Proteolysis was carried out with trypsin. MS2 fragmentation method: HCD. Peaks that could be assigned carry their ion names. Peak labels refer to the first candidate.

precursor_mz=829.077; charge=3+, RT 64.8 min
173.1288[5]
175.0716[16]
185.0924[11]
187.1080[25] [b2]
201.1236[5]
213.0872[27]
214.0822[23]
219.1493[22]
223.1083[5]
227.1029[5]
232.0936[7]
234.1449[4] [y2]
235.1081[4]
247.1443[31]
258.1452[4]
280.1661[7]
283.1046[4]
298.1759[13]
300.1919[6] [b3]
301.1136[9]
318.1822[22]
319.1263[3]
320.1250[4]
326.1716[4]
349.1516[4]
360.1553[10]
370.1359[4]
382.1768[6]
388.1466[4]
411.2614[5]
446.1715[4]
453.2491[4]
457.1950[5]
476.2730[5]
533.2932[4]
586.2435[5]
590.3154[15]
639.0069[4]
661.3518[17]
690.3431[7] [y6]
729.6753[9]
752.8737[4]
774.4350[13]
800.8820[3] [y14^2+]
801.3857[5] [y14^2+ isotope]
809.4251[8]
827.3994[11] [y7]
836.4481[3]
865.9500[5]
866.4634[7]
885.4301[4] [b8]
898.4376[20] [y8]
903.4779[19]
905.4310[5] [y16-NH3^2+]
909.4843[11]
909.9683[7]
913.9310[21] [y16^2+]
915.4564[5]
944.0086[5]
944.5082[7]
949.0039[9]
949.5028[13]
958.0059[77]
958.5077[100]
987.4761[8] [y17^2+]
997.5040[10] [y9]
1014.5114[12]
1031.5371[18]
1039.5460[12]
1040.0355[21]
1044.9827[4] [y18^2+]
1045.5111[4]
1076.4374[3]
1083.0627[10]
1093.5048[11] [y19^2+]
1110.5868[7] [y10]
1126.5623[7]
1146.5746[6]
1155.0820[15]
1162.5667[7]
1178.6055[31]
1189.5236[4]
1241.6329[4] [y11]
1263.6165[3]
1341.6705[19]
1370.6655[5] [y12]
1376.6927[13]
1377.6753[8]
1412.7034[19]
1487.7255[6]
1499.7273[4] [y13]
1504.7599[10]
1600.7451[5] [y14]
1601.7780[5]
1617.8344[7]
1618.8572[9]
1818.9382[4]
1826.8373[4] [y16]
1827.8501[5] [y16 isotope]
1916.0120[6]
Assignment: SVLPDFPETEEMLVAHNDNLSK
Probability: 0.90
Modifications: none
Matched intensity: 16%
Cleavages seen: 15 of 21
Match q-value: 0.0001
Stretches of unproven order: S1-V2, P7-E8, N17-L20, S21-K22